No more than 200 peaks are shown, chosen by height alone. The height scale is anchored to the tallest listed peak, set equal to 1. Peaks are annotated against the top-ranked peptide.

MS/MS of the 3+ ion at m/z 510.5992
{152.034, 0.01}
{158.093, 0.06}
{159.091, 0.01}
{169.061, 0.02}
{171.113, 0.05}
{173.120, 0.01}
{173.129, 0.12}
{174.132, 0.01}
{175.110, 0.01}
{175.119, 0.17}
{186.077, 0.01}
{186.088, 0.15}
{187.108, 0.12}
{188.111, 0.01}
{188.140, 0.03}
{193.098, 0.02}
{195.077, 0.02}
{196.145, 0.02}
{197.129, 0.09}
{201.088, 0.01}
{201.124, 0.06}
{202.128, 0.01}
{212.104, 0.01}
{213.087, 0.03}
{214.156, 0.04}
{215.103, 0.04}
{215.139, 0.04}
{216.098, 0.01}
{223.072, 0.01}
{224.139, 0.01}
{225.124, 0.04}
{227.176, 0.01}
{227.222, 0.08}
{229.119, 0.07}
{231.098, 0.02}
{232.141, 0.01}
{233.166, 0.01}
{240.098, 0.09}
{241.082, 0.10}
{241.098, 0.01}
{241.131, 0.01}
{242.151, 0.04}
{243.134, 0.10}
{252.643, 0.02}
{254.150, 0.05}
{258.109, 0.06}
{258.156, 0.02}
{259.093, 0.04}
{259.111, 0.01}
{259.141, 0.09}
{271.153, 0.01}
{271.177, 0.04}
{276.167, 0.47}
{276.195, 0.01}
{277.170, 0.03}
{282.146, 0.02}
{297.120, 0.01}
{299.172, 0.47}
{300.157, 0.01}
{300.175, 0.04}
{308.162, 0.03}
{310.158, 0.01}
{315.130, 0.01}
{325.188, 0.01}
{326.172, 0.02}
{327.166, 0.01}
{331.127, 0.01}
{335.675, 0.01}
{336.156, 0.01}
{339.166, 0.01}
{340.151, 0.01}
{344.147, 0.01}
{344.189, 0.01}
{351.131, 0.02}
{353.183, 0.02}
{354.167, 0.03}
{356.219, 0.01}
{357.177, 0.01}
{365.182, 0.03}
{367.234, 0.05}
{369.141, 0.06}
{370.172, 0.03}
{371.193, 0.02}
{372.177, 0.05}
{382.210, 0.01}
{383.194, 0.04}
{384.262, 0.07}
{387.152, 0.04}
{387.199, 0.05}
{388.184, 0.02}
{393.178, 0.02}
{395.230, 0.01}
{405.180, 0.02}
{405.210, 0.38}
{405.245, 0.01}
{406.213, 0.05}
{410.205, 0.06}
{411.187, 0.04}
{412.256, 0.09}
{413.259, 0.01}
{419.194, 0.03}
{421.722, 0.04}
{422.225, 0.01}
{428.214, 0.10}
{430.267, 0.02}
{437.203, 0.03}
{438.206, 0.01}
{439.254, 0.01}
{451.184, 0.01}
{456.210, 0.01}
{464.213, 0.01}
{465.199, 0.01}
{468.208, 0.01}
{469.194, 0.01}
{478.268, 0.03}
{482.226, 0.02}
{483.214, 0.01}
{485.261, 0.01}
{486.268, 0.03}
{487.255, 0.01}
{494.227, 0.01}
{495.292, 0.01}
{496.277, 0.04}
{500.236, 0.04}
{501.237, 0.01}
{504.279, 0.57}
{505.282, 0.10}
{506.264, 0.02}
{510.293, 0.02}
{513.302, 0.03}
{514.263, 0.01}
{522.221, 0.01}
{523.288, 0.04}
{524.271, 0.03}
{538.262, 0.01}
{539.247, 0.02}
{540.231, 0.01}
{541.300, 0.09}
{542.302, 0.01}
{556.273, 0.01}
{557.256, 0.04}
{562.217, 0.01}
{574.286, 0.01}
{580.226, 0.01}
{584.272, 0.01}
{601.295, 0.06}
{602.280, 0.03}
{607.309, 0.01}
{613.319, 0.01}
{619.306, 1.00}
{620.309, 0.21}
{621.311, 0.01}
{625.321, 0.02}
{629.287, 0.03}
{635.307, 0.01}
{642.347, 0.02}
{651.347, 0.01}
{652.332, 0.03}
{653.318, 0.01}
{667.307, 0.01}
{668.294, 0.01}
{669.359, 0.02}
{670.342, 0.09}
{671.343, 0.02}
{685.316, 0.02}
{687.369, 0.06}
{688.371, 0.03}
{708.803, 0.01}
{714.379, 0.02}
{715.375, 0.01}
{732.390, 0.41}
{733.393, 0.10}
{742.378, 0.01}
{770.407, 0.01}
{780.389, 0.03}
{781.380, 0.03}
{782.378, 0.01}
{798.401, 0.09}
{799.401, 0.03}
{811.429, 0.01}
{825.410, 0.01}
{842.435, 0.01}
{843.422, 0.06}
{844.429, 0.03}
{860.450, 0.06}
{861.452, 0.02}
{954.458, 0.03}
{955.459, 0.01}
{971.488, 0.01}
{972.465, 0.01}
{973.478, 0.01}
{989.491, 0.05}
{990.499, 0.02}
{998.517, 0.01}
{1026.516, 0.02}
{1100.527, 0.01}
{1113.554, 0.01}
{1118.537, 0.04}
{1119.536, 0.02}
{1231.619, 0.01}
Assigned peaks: [(175.119, "y1"), (276.167, "y2"), (405.210, "y3"), (504.279, "y4"), (252.643, "y4²⁺"), (619.306, "y5"), (310.158, "y5²⁺"), (732.390, "y6"), (860.450, "y7"), (989.491, "y8"), (1118.537, "y9"), (1231.619, "y10"), (171.113, "b2"), (299.172, "b3"), (412.256, "b4"), (541.300, "b5"), (670.342, "b6"), (798.401, "b7"), (1026.516, "b9"), (158.093, "y1-NH3"), (258.156, "y2-H2O"), (259.141, "y2-NH3"), (387.199, "y3-H2O"), (388.184, "y3-NH3"), (486.268, "y4-H2O"), (487.255, "y4-NH3"), (601.295, "y5-H2O"), (602.280, "y5-NH3"), (714.379, "y6-H2O"), (842.435, "y7-H2O"), (843.422, "y7-NH3"), (421.722, "y7-H2O²⁺"), (971.488, "y8-H2O"), (972.465, "y8-NH3"), (1100.527, "y9-H2O"), (607.309, "y10-H2O²⁺"), (282.146, "b3-NH3"), (395.230, "b4-NH3"), (523.288, "b5-H2O"), (524.271, "b5-NH3"), (652.332, "b6-H2O"), (653.318, "b6-NH3"), (780.389, "b7-H2O"), (781.380, "b7-NH3"), (271.177, "a3"), (384.262, "a4"), (513.302, "a5"), (642.347, "a6"), (770.407, "a7"), (998.517, "a9"), (186.088, "internal-GQ"), (187.108, "internal-DV-CO"), (201.124, "internal-LD-CO"), (213.087, "internal-ET-H2O"), (214.156, "internal-QL-CO"), (215.103, "internal-DV"), (215.139, "internal-LE-CO"), (225.124, "internal-LE-H2O"), (229.119, "internal-LD"), (231.098, "internal-ET"), (240.098, "internal-EQ-H2O"), (241.082, "internal-EE-H2O"), (242.151, "internal-QL"), (243.134, "internal-LE"), (258.109, "internal-EQ"), (259.093, "internal-EE"), (344.147, "internal-DVE"), (353.183, "internal-QLE-H2O"), (354.167, "internal-LEE-H2O"), (357.177, "internal-QLD"), (369.141, "internal-EEQ-H2O"), (371.193, "internal-QLE"), (372.177, "internal-LEE"), (387.152, "internal-EEQ"), (428.214, "internal-GQLE"), (500.236, "internal-QLEE"), (188.111, "internal-DV-CO M+1"), (202.128, "internal-LD-CO M+1"), (259.111, "internal-EQ M+1"), (277.170, "y2 M+1"), (300.175, "b3 M+1"), (406.213, "y3 M+1"), (413.259, "b4 M+1"), (422.225, "y7-H2O²⁺ M+1"), (501.237, "internal-QLEE M+1"), (505.282, "y4 M+1"), (542.302, "b5 M+1"), (620.309, "y5 M+1"), (621.311, "y5 M+2"), (671.343, "b6 M+1"), (733.393, "y6 M+1"), (782.378, "b7-NH3 M+1"), (799.401, "b7 M+1"), (844.429, "y7-NH3 M+1"), (861.452, "y7 M+1"), (990.499, "y8 M+1"), (1119.536, "y9 M+1")]
Top candidate: IGQLEEQLDVETR
Certainty: confident, 99%
Modifications: none; Chemical formula: C64H108N18O25; Theoretical neutral mass: 1528.7733 Da; Bond coverage: 11 of 12; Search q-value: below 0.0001; Order taken from the database: I1-G2

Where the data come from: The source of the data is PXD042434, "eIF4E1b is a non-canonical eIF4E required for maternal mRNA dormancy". This one is from Danio rerio. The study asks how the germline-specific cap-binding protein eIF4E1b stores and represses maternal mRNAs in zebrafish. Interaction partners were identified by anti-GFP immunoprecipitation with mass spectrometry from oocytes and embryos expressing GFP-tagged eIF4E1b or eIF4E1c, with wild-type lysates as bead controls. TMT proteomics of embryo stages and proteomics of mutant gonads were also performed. The digestion used trypsin. Precursors were fragmented using HCD.